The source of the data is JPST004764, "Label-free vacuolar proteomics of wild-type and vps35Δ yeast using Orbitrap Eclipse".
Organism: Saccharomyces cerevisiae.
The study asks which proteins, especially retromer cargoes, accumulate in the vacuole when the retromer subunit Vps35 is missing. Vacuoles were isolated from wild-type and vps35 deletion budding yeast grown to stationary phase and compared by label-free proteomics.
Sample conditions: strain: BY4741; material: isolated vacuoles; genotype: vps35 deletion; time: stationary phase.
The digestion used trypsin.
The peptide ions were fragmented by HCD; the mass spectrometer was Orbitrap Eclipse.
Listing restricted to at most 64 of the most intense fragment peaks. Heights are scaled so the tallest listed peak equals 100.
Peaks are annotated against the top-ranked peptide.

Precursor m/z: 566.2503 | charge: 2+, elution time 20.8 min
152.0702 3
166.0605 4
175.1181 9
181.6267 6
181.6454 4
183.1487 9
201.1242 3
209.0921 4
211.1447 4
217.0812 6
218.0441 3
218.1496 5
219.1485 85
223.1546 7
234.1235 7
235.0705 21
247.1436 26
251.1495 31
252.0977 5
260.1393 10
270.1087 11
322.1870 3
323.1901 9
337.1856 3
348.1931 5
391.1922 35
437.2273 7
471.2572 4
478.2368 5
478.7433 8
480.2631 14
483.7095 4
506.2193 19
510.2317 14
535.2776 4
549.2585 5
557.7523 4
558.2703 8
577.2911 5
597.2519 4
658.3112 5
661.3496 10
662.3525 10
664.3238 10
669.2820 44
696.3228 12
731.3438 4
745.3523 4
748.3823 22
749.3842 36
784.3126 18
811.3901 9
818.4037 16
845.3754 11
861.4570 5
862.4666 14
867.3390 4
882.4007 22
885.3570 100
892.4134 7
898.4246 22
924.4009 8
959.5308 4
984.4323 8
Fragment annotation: y1 at 175.12, int. VT at 201.12, int. TD at 217.08, a2 at 219.15, b2 at 247.14, b3 at 348.19, y3 at 391.19, y8-H2O²⁺ at 483.71, y4 at 506.22, y5 at 669.28, y6 at 784.31, y7-H2O at 867.34, y7 at 885.36, y8 at 984.43
Best match: FVTDYN[+0.9840]SER
Estimated confidence: high, 99%
Competing matches: none
PTMs: deamidation on N6 | Monoisotopic mass: 1130.4880 Da | Mass error: -1.7 ppm | Intensity explained: 44% | Backbone bonds with an ion: 7 of 8 | Protein match: Metal resistance protein YCF1 (YCF1, P39109) | Location: 314-322 | Neutral mass: 1130.486 Da | Order taken from the database: S7-E8